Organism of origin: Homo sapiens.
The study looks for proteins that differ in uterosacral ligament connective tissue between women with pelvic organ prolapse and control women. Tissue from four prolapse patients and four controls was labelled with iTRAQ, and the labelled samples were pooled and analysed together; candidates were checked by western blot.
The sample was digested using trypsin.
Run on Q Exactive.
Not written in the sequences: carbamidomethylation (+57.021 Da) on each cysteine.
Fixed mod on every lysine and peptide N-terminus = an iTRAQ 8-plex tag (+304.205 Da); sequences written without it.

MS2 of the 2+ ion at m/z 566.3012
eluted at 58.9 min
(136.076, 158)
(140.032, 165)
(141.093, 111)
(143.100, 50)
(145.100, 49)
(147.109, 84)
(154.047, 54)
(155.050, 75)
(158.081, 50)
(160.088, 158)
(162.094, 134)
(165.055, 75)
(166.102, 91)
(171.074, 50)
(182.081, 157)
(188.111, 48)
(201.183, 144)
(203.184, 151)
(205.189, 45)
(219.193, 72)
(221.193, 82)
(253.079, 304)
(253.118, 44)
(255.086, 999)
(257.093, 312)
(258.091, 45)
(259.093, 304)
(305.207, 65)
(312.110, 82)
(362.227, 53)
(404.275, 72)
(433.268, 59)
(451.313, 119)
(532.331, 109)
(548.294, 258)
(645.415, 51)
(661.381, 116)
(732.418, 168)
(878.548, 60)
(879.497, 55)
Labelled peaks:
- y(1), 182.08
- y(2), 253.12
- b(1), 433.27
- b(2), 548.29
- b(3), 661.38
- b(4), 732.42
- imm. Y, 136.08
Putative peptide: QDIAFAY 99%
Modified residues: only the fixed ones
Formula: C46[13C]7H78N11[15N]O15
Monoisotopic mass: 1130.5915 Da
Precursor error: -3.2 ppm
Matched intensity: 18%
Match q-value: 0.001
Cleavage: one end was not made by the enzyme
Residues the ladder does not order: none